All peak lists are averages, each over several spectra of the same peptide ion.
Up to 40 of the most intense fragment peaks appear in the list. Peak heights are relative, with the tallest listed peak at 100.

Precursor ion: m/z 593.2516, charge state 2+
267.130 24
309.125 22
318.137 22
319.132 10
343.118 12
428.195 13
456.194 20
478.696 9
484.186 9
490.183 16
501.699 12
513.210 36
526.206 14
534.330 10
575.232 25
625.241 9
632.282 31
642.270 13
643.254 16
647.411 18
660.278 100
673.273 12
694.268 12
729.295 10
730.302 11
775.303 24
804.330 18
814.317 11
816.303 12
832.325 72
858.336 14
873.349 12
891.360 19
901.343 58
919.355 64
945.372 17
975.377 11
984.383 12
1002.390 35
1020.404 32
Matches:
1. GHNFGFN[Deamidated]GSTF (almost certain, 99%)
Monoisotopic mass: 1184.4887 Da | Intensity explained: 73% | Cleavages seen: 8 of 10
Interpreted peaks: y2+ = 267.13; b3+ = 309.13; int. NFG = 319.13; a4+ = 428.20; b4+ = 456.19; b10-H2O++ = 501.70; b5+ = 513.21; y5+ = 526.21; a6+ = 632.28; b6-H2O+ = 642.27; b6-NH3+ = 643.25; b6+ = 660.28; y6+ = 673.27; b7+ = 775.30; a8+ = 804.33; b8-H2O+ = 814.32; b8+ = 832.33; a9+ = 891.36; b9-H2O+ = 901.34; b9+ = 919.36; b10-H2O+ = 1002.39; b10+ = 1020.40

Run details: The sample under study is from Zea mays. For these spectra the fragmentation method was CID.